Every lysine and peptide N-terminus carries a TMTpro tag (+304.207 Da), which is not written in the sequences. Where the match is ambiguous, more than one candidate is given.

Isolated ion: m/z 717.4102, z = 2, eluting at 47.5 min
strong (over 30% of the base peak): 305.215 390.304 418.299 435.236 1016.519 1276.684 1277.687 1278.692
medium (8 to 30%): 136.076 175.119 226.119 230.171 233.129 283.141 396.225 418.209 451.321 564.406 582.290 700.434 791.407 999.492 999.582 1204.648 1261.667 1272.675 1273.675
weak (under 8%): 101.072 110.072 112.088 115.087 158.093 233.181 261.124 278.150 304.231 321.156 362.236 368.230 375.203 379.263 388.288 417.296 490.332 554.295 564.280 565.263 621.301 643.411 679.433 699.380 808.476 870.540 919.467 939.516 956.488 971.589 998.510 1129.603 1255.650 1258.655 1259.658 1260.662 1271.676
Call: LPQGLGEPYR [99%]
Modified residues: only the fixed ones; Formula: C59[13C]7H105N15[15N]2O18; Calculated monoisotopic mass: 1432.7999 Da; Precursor mass error: +4.1 ppm; Matched intensity: 56%; Backbone bonds with an ion: 8 of 9; From protein: TSC22 domain family protein 4 (Tsc22d4, Q9EQN3); Position in protein: 77-86; Protein's organism: Mus musculus; Measured neutral mass: 1432.806 Da; Order not fixed by the main ion series: P8-Y9
Matched peaks: y1 = 175.12, y3 = 435.24, y4 = 564.28, y5 = 621.30, y7 = 791.41, y8 = 919.47, y9 = 1016.52, b1 = 418.30, b3 = 643.41, b4 = 700.43, b6 = 870.54, b7 = 999.58, y1-NH3 = 158.09, y2-NH3 = 321.16, y3-NH3 = 418.21, y9-H2O = 998.51, y9-NH3 = 999.49, a1 = 390.30, a7 = 971.59, PQ internal = 226.12, PY-CO internal = 233.13, PY internal = 261.12, PQG internal = 283.14, PQGL internal = 396.23, PQGLGE internal = 582.29, immonium Q = 101.07, immonium R-NH3 = 112.09, immonium Y = 136.08, intact tag = 305.22

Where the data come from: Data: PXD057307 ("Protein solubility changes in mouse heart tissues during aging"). Material from Mus musculus was analysed. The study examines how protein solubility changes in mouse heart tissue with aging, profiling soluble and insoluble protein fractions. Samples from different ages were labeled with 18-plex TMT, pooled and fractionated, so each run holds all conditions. Conditions of this sample: material: heart tissue; fraction: 40. The protease here was trypsin. Recorded with HCD fragmentation (instrument: Q Exactive HF).